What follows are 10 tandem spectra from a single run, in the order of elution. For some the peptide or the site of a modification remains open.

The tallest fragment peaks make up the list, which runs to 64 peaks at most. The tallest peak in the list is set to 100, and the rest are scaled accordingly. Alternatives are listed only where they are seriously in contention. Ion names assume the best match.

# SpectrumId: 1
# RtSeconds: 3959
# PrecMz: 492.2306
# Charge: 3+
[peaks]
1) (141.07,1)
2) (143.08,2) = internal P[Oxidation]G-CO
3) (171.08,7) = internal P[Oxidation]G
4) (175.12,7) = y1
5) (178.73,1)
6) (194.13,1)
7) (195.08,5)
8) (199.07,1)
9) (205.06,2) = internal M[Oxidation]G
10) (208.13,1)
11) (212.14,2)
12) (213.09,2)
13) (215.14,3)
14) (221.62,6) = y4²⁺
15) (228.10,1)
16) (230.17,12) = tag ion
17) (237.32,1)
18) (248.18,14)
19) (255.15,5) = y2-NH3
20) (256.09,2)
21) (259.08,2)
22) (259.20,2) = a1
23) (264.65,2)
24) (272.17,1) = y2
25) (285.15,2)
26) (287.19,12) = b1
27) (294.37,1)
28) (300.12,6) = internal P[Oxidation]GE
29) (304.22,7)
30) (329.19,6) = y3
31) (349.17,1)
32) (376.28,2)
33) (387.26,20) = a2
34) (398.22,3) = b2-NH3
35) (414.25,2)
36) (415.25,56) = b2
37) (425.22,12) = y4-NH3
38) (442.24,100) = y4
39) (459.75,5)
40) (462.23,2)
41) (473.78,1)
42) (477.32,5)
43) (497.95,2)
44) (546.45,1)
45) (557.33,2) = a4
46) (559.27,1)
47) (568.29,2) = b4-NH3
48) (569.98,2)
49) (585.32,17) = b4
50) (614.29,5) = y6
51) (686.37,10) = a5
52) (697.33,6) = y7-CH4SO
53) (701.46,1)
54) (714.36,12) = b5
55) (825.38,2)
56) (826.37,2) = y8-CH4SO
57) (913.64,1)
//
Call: [TMT6plex]-GQP[Oxidation]GEM[Oxidation]GDP[Oxidation]GPR (confidence 75%)

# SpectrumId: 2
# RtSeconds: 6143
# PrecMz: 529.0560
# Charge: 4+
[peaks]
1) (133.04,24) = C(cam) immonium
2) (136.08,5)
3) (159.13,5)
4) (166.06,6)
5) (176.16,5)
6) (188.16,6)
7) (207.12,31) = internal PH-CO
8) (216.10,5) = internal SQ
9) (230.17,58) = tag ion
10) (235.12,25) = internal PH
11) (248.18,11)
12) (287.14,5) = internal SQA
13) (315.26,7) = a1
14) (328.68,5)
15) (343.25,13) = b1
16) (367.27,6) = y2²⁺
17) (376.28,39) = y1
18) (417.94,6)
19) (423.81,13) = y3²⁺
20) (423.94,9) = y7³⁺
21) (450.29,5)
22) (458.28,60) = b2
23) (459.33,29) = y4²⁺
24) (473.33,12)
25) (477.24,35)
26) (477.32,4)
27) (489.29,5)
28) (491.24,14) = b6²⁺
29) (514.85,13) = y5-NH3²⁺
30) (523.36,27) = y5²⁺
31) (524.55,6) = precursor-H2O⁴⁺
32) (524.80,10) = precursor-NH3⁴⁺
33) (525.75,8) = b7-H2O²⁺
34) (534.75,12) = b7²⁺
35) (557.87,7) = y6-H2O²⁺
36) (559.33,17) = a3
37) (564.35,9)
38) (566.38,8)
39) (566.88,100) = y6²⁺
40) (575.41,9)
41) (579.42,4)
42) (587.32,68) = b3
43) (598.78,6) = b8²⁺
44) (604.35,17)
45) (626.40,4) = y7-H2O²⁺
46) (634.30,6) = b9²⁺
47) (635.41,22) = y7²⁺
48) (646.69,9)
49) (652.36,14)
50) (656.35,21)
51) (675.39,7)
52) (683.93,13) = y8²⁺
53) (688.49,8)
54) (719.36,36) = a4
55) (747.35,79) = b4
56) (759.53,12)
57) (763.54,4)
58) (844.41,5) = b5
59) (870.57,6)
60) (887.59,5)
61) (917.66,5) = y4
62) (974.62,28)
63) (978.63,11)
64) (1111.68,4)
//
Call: [TMT6plex]-LDEC[Carbamidomethyl]PHSQALK[TMT6plex]K[TMT6plex] (confidence 99%)
Formula: C84[13C]12H160N21[15N]3O26S
Share of listed intensity explained: 73%
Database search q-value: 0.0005
Protein: Anterior gradient protein 2 homolog (AGR2, O95994)

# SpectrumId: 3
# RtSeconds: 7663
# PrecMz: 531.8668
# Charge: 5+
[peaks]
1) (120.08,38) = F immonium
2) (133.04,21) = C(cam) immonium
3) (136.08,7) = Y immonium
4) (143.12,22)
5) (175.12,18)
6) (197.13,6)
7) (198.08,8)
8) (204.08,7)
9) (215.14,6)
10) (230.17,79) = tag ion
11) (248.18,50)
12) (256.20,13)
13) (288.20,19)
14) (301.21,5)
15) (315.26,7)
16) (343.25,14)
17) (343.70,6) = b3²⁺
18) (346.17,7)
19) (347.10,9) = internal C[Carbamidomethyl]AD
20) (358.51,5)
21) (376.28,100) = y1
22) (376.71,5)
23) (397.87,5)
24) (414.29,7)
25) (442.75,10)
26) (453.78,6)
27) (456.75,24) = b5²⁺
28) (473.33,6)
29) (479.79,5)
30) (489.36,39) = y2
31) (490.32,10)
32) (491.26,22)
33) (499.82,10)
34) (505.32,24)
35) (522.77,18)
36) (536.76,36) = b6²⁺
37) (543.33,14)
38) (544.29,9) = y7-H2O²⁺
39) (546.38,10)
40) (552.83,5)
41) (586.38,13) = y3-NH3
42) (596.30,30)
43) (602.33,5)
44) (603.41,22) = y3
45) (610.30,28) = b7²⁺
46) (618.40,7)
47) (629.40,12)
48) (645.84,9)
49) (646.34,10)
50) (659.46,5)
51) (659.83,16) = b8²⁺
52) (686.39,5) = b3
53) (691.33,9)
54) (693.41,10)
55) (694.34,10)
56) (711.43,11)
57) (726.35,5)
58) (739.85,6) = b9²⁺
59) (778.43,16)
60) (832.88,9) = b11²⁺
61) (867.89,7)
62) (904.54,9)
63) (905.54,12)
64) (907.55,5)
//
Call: [TMT6plex]-YRHPEC[Carbamidomethyl]FVC[Carbamidomethyl]ADC[Carbamidomethyl]NLNLK[TMT6plex] isolated at M+1 (confidence 98%)
Formula: C109[13C]8H182N30[15N]2O32S3
Share of listed intensity explained: 48%
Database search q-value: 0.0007
Protein: PDZ and LIM domain protein 3 (PDLIM3, Q53GG5)

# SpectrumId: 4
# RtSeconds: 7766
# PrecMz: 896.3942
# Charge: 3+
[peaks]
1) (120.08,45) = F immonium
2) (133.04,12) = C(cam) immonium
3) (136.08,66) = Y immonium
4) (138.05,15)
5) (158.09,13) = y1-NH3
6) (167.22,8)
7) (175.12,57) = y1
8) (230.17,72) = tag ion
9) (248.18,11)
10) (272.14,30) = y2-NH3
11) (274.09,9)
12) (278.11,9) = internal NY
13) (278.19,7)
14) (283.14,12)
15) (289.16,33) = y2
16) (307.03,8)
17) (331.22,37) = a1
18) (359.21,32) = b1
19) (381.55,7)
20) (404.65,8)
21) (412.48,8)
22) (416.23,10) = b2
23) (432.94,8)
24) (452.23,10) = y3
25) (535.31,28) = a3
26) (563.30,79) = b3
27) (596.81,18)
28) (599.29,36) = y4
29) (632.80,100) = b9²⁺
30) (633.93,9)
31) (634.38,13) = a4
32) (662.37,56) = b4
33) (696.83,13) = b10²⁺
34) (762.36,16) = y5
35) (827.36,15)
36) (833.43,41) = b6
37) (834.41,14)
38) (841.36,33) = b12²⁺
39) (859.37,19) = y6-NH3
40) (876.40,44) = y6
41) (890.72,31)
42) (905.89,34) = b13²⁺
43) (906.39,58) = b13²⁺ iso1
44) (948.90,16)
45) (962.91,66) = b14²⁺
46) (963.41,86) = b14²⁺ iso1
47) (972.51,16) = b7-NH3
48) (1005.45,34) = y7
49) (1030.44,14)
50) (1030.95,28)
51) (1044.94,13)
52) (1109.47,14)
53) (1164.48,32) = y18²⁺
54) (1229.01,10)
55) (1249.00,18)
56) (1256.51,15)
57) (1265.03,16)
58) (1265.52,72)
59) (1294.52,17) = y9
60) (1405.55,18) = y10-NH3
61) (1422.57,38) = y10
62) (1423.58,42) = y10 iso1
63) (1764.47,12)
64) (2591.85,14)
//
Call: [TMT6plex]-EGFVGNRC[Carbamidomethyl]DQC[Carbamidomethyl]EENYFYNR isolated at M+1 (confidence 99%)
Formula: C111[13C]4H165N32[15N]O38S2
Share of listed intensity explained: 76%
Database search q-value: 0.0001
Protein: Laminin subunit gamma-1 (LAMC1, P11047)

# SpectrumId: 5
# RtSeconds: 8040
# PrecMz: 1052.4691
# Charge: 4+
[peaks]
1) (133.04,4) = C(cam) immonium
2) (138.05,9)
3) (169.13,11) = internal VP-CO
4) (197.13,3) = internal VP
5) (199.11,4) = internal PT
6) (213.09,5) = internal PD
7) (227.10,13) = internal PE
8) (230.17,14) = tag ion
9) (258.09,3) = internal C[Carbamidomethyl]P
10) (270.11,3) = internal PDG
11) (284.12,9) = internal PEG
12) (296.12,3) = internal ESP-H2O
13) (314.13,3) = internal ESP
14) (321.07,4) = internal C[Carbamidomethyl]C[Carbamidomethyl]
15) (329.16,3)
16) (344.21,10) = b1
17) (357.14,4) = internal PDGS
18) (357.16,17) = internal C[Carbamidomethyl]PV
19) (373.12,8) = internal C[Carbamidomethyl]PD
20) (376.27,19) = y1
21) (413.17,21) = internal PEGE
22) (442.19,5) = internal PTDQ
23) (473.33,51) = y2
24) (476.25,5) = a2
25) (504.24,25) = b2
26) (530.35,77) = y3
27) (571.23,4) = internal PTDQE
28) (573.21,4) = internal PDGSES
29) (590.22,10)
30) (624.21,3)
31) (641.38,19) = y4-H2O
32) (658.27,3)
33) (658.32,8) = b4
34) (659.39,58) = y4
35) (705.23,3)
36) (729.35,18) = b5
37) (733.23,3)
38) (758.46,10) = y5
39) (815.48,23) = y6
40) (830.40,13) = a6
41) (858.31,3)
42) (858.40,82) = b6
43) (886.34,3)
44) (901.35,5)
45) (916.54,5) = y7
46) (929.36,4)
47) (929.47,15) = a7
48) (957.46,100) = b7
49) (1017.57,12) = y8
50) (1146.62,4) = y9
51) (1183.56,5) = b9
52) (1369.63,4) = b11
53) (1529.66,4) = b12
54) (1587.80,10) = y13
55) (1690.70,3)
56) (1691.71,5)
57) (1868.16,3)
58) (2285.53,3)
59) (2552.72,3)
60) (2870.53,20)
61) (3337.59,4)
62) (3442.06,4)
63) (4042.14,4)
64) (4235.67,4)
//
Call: [TMT6plex]-NC[Carbamidomethyl]PGAEVPEGEC[Carbamidomethyl]C[Carbamidomethyl]PVC[Carbamidomethyl]PDGSESPTDQETTGVEGPK[TMT6plex] isolated at M+2 (confidence 99%)
Formula: C165[13C]8H272N44[15N]2O67S4
Share of listed intensity explained: 87%
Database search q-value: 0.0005
Protein: Collagen alpha-1(I) chain (COL1A1, P02452)

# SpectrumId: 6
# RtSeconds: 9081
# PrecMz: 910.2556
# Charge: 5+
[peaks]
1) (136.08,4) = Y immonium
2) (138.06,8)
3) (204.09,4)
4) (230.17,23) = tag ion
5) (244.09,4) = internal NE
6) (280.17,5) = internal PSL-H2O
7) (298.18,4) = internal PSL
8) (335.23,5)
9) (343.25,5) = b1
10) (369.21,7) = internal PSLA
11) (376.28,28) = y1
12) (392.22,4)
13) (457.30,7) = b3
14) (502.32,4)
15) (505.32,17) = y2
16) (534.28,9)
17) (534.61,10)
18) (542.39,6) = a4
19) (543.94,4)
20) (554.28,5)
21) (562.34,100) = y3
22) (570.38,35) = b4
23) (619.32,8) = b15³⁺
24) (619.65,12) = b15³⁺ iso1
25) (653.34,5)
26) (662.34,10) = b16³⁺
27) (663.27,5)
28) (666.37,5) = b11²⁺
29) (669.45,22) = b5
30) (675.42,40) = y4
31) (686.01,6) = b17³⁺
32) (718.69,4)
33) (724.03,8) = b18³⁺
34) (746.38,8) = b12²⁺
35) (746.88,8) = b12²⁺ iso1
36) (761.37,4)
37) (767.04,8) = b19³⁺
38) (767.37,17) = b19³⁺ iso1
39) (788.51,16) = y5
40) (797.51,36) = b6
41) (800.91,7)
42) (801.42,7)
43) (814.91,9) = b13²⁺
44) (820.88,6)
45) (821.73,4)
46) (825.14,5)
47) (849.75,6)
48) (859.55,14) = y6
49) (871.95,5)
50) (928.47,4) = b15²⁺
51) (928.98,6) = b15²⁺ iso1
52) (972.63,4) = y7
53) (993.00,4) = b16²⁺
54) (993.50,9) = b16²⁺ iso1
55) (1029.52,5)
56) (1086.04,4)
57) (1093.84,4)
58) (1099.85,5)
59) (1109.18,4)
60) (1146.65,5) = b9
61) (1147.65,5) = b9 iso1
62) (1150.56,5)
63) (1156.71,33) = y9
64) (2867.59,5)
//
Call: [TMT6plex]-LGGLVQPHDGQC[Carbamidomethyl]HLNEANEYTASNQM[Oxidation]DYPSLALLGEK[TMT6plex] isolated at M+3 (confidence 45%) or [TMT6plex]-LGGLVQPHDGQC[Carbamidomethyl]HLNEAN[Deamidated]EYTASNQM[Oxidation]DYPSLALLGEK[TMT6plex] isolated at M+2 (confidence 35%) or [TMT6plex]-LGGLVQPHDGQC[Carbamidomethyl]HLN[Deamidated]EANEYTASNQM[Oxidation]DYPSLALLGEK[TMT6plex] isolated at M+2 (confidence 15%)
Protein: Integrin beta-5 (ITGB5, P18084)

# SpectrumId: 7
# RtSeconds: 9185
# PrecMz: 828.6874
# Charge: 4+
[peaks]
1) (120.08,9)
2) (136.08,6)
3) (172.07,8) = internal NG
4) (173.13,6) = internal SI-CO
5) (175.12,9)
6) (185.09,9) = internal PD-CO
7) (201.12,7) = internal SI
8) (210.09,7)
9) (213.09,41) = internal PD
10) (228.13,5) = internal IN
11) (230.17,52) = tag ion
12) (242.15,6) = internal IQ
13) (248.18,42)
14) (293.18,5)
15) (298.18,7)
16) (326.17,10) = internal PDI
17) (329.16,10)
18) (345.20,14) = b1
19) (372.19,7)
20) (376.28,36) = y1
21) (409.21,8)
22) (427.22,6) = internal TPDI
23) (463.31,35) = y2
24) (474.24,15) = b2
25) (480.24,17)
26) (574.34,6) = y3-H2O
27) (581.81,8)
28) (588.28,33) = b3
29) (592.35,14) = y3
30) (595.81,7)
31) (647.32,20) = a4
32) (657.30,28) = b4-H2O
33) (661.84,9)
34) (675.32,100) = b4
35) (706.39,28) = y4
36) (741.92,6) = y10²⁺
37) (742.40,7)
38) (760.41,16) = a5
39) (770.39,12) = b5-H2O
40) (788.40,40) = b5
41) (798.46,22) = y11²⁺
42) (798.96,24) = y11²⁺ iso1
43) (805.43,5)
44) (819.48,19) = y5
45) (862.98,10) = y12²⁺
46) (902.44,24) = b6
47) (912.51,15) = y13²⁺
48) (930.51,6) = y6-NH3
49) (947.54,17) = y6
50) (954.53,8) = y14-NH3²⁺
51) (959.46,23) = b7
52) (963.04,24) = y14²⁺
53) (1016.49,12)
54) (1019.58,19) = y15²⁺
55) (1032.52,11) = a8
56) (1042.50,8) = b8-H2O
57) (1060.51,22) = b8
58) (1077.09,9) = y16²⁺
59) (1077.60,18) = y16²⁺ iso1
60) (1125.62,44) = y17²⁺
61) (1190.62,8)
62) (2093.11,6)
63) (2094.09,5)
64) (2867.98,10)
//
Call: [TMT6plex]-DENSINGTPDITVEIREHIQLNESK[TMT6plex] isolated at M+2 (confidence 99%)
Formula: C135[13C]8H235N37[15N]2O50
Share of listed intensity explained: 81%
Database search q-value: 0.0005
Protein: Glycogen debranching enzyme (AGL, P35573)

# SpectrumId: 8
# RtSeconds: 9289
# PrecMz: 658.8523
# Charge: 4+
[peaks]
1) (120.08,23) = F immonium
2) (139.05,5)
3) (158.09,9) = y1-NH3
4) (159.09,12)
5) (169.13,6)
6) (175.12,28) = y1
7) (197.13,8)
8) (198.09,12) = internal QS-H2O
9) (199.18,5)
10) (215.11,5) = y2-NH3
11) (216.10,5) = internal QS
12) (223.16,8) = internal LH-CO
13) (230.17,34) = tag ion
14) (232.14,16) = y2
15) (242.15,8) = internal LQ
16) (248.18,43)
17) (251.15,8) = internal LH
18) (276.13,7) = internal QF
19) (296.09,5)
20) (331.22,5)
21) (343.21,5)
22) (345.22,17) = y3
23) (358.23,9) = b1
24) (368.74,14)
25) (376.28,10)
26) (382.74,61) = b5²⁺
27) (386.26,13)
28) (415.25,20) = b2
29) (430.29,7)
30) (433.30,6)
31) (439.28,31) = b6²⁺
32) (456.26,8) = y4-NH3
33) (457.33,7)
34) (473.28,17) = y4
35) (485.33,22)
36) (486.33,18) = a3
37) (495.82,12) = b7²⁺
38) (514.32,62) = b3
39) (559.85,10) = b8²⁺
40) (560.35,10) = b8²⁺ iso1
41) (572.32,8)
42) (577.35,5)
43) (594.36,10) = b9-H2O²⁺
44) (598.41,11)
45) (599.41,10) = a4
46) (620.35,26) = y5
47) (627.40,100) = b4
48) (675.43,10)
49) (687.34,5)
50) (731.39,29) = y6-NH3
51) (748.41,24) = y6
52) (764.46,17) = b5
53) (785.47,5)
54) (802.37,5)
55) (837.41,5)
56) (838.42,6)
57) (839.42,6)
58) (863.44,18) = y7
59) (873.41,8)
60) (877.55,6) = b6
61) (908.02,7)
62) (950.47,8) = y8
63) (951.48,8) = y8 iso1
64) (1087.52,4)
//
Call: [TMT6plex]-QGVLHLLQSVNM[Oxidation]DSDQFQLGR isolated at M+2 (confidence 85%)
Formula: C110[13C]4H185N32[15N]O36S
Share of listed intensity explained: 73%
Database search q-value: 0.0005
Protein: Unconventional myosin-Ie (MYO1E, Q12965)

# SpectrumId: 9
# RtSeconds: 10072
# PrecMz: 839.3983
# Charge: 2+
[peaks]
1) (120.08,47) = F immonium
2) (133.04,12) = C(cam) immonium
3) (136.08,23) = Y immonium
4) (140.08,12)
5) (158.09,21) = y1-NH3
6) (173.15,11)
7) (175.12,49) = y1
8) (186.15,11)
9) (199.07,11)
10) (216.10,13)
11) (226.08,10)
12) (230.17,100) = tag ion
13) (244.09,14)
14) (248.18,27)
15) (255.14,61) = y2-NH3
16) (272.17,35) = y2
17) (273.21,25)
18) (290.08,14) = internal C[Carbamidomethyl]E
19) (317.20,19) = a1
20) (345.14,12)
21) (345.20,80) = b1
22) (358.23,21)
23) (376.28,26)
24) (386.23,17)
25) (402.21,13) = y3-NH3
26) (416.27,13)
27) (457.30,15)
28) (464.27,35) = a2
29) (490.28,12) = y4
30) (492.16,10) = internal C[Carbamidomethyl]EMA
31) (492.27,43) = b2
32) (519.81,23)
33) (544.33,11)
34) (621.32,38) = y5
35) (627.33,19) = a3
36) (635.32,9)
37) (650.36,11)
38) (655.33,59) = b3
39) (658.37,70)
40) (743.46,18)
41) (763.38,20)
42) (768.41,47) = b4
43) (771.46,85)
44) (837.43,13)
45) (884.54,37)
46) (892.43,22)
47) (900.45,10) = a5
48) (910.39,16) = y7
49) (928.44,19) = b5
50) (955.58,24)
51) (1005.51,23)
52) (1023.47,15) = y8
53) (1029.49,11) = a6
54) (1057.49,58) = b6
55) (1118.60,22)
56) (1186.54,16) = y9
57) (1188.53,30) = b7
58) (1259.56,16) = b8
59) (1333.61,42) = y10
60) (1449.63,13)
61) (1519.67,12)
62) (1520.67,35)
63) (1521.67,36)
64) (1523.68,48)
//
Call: [TMT6plex]-DFYLC[Carbamidomethyl]EMAFPR (confidence 99%)
Formula: C74[13C]4H113N16[15N]O20S2
Share of listed intensity explained: 56%
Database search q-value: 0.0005
Protein: Interleukin enhancer-binding factor 2 (ILF2, Q12905)

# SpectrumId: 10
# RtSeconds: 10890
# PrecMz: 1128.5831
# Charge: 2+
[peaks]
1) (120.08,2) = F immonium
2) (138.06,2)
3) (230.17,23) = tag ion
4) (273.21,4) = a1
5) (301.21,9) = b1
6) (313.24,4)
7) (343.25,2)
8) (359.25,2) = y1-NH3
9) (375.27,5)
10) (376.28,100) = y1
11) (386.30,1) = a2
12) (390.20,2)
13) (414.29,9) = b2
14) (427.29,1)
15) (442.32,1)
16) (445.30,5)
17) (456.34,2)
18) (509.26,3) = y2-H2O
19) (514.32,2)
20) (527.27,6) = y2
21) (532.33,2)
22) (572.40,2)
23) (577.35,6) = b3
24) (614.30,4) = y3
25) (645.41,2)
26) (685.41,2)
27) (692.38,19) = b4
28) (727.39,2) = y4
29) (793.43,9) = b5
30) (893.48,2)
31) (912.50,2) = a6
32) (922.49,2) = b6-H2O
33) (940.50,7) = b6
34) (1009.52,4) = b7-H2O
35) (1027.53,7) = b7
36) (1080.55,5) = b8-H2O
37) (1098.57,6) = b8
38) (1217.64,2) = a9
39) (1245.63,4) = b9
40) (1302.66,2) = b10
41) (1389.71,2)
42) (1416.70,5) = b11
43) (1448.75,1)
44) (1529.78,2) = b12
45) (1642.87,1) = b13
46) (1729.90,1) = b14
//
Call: [TMT6plex]-ALYDTFSAFGNILSC[Trioxidation]K[TMT6plex] (confidence 90%)
Formula: C96[13C]8H160N20[15N]2O31S
Share of listed intensity explained: 87%
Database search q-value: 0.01

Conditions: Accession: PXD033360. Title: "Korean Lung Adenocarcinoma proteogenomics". Species sampled: Homo sapiens. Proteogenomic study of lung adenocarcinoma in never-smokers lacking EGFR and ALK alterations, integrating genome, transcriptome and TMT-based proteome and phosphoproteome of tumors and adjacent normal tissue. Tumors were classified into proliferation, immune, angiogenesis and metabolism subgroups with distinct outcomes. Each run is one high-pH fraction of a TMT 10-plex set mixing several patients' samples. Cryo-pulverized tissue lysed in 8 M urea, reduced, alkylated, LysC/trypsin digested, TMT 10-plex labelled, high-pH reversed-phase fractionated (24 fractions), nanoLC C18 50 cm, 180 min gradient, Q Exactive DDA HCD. Experimental condition: material: lung tissue; clinical group: never-smoker lung adenocarcinoma without EGFR or ALK alteration; extract: tryptic peptides, high-pH reversed-phase fraction, global proteome; fraction: 22. Digestion was done with trypsin. Fragmentation: HCD; instrument: Q Exactive.